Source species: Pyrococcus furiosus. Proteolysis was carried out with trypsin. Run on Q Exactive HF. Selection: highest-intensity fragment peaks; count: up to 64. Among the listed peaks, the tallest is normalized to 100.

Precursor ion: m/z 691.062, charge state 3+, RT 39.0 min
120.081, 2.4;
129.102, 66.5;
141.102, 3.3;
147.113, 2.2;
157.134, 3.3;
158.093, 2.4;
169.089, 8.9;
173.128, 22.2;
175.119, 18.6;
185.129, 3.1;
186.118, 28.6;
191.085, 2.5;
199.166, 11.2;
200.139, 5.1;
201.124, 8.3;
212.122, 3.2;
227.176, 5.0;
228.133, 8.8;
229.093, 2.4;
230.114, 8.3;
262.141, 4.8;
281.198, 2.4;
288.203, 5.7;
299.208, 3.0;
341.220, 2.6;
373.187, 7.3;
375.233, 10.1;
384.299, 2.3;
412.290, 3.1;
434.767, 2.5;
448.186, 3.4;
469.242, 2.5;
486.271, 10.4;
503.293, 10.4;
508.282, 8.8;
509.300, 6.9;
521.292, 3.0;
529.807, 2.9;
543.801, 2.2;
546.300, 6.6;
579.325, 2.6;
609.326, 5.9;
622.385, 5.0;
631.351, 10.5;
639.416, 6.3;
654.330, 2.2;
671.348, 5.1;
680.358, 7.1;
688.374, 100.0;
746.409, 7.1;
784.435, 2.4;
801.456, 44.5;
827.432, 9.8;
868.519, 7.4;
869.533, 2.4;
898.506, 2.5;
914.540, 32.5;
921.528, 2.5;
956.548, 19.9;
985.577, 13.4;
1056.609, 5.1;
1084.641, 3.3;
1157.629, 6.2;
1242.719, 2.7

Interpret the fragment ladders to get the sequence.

Precursor record: m/z 691.062 | charge 3+ | neutral mass 2070.164 Da.

y ladder as read from the C-terminus, with water plus a proton (19.018) as the base:
y1 175.119: +156.101 = R
y2 288.203: +113.084 = L/I
y3 375.233: +87.030 = S
y4 503.293: +128.060 = Q
y5 631.351: +128.058 = Q
y6 688.374: +57.023 = G
y7 801.456: +113.082 = L/I
y8 914.540: +113.084 = L/I
y9 985.577: +71.037 = A
y10 1056.609: +71.032 = A
Interval from the last y ion to the full peptide (MH+): 1014.56 = an unresolved gap

In the b series, reading runs from the N-terminus and begins at a proton (1.007):
b? 299.208: +298.201 = an unresolved gap
b? 412.290: +113.082 = L/I
b? 639.416: +227.126 = a gap (could be A + R, or L/I + N, or Q + V, in either order)
b? 868.519: +229.103 = a gap (could be Q + T, in either order)
b? 1157.629: +289.110 = an unresolved gap

From b 868.519, y 1056.609 and the neutral mass: 147.05 = M(+15.99)

These singly charged ions give only part of the sequence: <298.201>L<227.126><229.103>M[+15.9949]AALLGQQSLR. L stands for leucine or isoleucine, which have the same mass.

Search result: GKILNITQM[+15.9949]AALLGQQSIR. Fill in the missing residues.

The gap of 298.201 is GKI, calculated 298.200.
The gap of 227.126 is NI, calculated 227.127.
The gap of 229.103 is TQ, calculated 229.106.
Its calculated mass is 2070.162 Da, and the precursor gives 2070.164.

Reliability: 99%
Fragment assignments: 175.119 is y1, 288.203 is y2, 375.233 is y3, 503.293 is y4, 631.351 is y5, 688.374 is y6, 801.456 is y7, 914.540 is y8, 985.577 is y9, 1056.609 is y10, 299.208 is b3, 412.290 is b4, 639.416 is b6, 868.519 is b8, 434.767 is b8(2+), 508.282 is b9(2+), 543.801 is b10(2+), 1157.629 is b11, 579.325 is b11(2+), 158.093 is y1-17, 486.271 is y4-17, 671.348 is y6-17, 784.435 is y7-17, 281.198 is b3-18, 141.102 is b3-18(2+), 509.300 is b5-17, 622.385 is b6-17, 384.299 is a4, 157.134 is int(AL-28), 173.128 is int(SI-28), 185.129 is int(AL), 200.139 is int(LN-28), 201.124 is int(SI), 227.176 is int(IL), 228.133 is int(LN), 230.114 is int(TQ), 341.220 is int(ILN), 448.186 is int(TQM[+15.9949]A)